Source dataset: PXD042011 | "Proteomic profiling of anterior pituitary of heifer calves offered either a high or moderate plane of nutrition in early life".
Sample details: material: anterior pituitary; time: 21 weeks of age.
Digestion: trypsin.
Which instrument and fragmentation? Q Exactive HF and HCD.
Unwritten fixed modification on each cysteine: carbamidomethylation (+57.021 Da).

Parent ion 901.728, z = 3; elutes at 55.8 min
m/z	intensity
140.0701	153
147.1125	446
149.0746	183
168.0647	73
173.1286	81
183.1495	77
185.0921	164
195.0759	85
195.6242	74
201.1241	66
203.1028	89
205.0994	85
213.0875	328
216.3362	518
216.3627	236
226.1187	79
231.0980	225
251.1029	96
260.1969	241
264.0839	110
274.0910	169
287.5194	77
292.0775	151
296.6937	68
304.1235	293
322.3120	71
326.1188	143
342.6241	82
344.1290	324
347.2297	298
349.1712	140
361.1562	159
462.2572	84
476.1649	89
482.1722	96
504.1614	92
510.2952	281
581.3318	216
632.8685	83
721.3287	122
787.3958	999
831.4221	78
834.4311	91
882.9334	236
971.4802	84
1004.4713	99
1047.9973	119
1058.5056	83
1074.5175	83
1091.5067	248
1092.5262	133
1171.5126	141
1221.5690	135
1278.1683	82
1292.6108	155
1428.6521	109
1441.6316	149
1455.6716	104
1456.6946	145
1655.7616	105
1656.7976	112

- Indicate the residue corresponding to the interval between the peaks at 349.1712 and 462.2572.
  The separation is 113.0860, consistent with leucine or isoleucine (L/I) at residue mass 113.0841.

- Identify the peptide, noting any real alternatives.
  ETMCSSENPILGQCFDRSELSDK
P(correct): 99%

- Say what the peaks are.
  y1 147.1125 | a2 203.1028 | b2-H2O 213.0875 | b2 231.0980 | b3-H2O 344.1290 | y3 349.1712 | y4 462.2572 | b4-H2O 504.1614 | y12²⁺ 721.3287 | y7 834.4311 | y15²⁺ 882.9334 | y17²⁺ 1004.4713 | y18²⁺ 1047.9973 | y19²⁺ 1091.5067 | y20²⁺ 1171.5126 | y12 1441.6316

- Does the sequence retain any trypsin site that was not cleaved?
  The peptide has 1, after R17.

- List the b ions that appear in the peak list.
  b2.